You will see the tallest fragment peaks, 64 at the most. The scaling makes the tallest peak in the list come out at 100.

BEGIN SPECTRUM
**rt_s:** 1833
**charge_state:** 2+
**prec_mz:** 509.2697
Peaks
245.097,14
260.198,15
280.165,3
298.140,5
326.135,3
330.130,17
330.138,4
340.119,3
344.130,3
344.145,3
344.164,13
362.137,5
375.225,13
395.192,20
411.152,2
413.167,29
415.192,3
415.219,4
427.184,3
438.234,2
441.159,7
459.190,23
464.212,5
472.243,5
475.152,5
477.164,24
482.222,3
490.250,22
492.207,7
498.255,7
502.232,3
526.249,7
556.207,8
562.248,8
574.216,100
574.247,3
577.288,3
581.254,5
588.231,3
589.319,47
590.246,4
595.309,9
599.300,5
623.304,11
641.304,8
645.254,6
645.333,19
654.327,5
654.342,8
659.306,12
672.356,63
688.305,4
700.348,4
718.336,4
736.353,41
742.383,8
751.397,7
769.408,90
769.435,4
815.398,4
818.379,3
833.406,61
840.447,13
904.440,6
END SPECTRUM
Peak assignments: 260.198 = y2, 330.130 = int. VDD, 344.145 = int. DDI, 344.164 = int. PM(+15.99)V, 362.137 = int. M(+15.99)VD, 375.225 = y3, 459.190 = int. PM(+15.99)VD, 472.243 = y4-H2O, 477.164 = int. M(+15.99)VDD, 490.250 = y4, 574.216 = int. PM(+15.99)VDD, 589.319 = y5, 672.356 = y6-CH4SO, 718.336 = y6-H2O, 736.353 = y6, 769.408 = y7-CH4SO, 815.398 = y7-H2O, 833.406 = y7, 840.447 = y8-CH4SO, 904.440 = y8
Proposed peptide: IAPM(+15.99)VDDIK
Posterior probability: 99%
Elemental formula: C44H76N10O15S | Calculated mass: 1016.5212 Da | Error: +3.5 ppm | Matched intensity: 66% | Bond coverage: 7 of 8 | Source protein: Apolipoprotein A-Ib (apoa1b, A0A8C9ZIM2) | Position in protein: 236-244 | Measured neutral mass: 1016.525 Da | Stretches of unproven order: I8-K9

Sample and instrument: Proteolysis was carried out with trypsin. Instrument = timsTOF Pro.